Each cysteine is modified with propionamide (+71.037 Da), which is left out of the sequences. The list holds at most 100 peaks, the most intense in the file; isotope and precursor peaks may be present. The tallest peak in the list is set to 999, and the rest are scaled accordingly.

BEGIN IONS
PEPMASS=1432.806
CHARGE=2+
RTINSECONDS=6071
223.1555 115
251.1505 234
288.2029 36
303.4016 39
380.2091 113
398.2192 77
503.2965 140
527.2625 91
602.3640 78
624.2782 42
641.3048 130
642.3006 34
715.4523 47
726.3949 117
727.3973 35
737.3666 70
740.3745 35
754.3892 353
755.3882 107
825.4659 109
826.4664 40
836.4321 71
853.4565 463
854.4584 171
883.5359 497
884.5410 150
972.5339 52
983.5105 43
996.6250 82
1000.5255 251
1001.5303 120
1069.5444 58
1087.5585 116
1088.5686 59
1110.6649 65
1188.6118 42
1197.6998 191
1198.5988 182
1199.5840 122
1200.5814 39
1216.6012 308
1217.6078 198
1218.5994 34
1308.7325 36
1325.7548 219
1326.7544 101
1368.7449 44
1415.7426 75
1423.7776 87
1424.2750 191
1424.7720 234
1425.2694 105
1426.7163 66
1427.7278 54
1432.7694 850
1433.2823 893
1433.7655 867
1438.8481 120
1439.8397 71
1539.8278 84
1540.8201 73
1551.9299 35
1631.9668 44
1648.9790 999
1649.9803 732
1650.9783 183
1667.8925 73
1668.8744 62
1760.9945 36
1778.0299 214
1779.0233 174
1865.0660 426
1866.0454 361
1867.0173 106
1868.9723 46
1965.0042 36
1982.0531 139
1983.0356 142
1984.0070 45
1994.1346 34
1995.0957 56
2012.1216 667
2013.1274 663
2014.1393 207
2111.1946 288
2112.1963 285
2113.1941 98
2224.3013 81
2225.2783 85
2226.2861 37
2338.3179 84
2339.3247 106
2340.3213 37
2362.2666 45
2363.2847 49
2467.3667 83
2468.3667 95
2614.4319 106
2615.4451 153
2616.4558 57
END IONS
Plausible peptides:
1. HLFENLVFSEPLLQSNLPALVSQIR (confidence 90%)
Modifications: none
Molecular formula: C132H210N34O37
Matched intensity: 77%
Backbone bonds with an ion: 20 of 24
Protein: Protein FAM193A (FAM193A, P78312)
Position in protein: 73-97
Residues whose order the peaks leave open: H1-L2, P18-A19, S22-Q23, I24-R25
Ion assignments: 288.2029: y2 | 503.2965: y4 | 602.3640: y5 | 715.4523: y6 | 883.5359: y8 | 996.6250: y9 | 1110.6649: y10 | 1197.6998: y11 | 1325.7548: y12 | 1438.8481: y13 | 1551.9299: y14 | 1648.9790: y15 | 1778.0299: y16 | 1865.0660: y17 | 2012.1216: y18 | 2111.1946: y19 | 2224.3013: y20 | 2338.3179: y21 | 2467.3667: y22 | 2614.4319: y23 | 251.1505: b2 | 398.2192: b3 | 527.2625: b4 | 641.3048: b5 | 754.3892: b6 | 853.4565: b7 | 1000.5255: b8 | 1087.5585: b9 | 1216.6012: b10 | 1539.8278: b13 | 1667.8925: b14 | 1868.9723: b16 | 1982.0531: b17 | 2362.2666: b21 | 1308.7325: y12-NH3 | 1631.9668: y15-NH3 | 1760.9945: y16-NH3 | 1994.1346: y18-H2O | 1995.0957: y18-NH3 | 380.2091: b3-H2O | 624.2782: b5-NH3 | 737.3666: b6-NH3 | 836.4321: b7-NH3 | 983.5105: b8-NH3 | 1069.5444: b9-H2O | 1198.5988: b10-H2O | 1199.5840: b10-NH3 | 1965.0042: b17-NH3 | 223.1555: a2 | 726.3949: a6 | 825.4659: a7 | 972.5339: a8 | 1188.6118: a10 | 1423.7776: prec-H2O(2+) | 1424.2750: prec-NH3(2+) | 727.3973: a6 iso1 | 755.3882: b6 iso1 | 826.4664: a7 iso1 | 854.4584: b7 iso1 | 884.5410: y8 iso1 | 1001.5303: b8 iso1 | 1088.5686: b9 iso1 | 1200.5814: b10-NH3 iso1 | 1217.6078: b10 iso1 | 1326.7544: y12 iso1 | 1424.7720: prec-NH3(2+) iso1 | 1425.2694: prec-NH3(2+) iso2 | 1439.8397: y13 iso1 | 1540.8201: b13 iso1 | 1649.9803: y15 iso1 | 1650.9783: y15 iso2 | 1779.0233: y16 iso1 | 2013.1274: y18 iso1 | 2014.1393: y18 iso2 | 2112.1963: y19 iso1 | 2113.1941: y19 iso2 | 2339.3247: y21 iso1 | 2340.3213: y21 iso2 | 2363.2847: b21 iso1 | 2468.3667: y22 iso1 | 2615.4451: y23 iso1 | 2616.4558: y23 iso2

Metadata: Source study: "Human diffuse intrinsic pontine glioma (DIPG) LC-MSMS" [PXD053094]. Taxonomy: Homo sapiens. Sample conditions: material: anti-Flag immunoprecipitate from whole-cell lysate; extract: Flag affinity pull-down, SDS-PAGE gel bands. Enzymatic digestion was performed using trypsin. The peptide ions were fragmented by HCD; the mass spectrometer was Q Exactive HF.